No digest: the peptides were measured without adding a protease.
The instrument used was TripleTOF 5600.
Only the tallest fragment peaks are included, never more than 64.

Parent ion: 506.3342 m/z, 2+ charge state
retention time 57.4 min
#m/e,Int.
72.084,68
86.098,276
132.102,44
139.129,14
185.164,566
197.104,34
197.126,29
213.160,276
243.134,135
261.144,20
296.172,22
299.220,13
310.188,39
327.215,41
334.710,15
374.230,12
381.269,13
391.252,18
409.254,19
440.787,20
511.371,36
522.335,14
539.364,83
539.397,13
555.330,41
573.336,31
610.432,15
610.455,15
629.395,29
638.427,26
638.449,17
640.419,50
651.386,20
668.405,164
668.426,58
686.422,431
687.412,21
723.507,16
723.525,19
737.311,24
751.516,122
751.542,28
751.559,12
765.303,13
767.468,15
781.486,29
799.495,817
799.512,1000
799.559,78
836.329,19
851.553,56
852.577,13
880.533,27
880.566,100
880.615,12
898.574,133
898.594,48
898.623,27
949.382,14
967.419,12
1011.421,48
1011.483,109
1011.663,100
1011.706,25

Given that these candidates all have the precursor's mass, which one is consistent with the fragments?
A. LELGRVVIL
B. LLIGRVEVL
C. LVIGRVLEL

C, that is, LVIGRVLEL. Matched b and y ions stand at 8 for A, 6 for B and 13 for C.

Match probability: 0.99
Ion assignments:
86.10	L/I immonium
132.10	y1
185.16	a2
213.16	b2
243.13	y2-H2O
261.14	y2
327.22	IGR internal
334.71	y6-H2O++
374.23	y3
391.25	y7-H2O++
440.79	b8++
511.37	a5
522.34	b5-NH3
539.36	b5
629.40	y5
638.43	b6
668.41	y6-H2O
686.42	y6
723.53	a7
751.52	b7
781.49	y7-H2O
799.51	y7
880.57	b8
898.57	y8
1011.66	precursor